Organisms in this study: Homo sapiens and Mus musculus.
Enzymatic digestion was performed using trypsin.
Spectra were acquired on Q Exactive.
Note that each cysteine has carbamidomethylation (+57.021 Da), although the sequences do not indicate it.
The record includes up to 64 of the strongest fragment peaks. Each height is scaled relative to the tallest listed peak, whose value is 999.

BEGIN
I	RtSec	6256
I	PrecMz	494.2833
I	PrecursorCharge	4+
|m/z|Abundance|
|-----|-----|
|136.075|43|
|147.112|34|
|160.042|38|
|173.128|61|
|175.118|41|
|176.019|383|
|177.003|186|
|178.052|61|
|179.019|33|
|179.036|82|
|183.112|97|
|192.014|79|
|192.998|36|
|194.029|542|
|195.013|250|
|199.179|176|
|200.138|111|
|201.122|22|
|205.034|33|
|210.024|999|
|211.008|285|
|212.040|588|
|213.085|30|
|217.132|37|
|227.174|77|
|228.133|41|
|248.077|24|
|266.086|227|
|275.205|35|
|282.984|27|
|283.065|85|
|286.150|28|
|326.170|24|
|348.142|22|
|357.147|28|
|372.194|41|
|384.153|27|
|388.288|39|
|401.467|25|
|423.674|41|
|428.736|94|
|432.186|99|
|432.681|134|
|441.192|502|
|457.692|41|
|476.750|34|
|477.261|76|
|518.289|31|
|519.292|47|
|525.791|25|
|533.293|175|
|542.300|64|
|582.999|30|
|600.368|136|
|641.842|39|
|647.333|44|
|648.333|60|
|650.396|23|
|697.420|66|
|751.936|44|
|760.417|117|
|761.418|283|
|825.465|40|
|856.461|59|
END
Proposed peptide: QVPFNEVRLPPPPDIKK
Reliability: 0.90
Calculated monoisotopic mass: 1973.1098 Da
Share of listed intensity explained: 12%
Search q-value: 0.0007
Identified fragments: {"147.112": "y1+", "275.205": "y2+", "388.288": "y3+", "600.368": "y5+", "697.420": "y6+", "751.936": "y13++", "825.465": "y14++", "582.999": "y15+++", "228.133": "b2+", "542.300": "b9++", "476.750": "b8-H2O++", "533.293": "b9-H2O++", "200.138": "a2+"}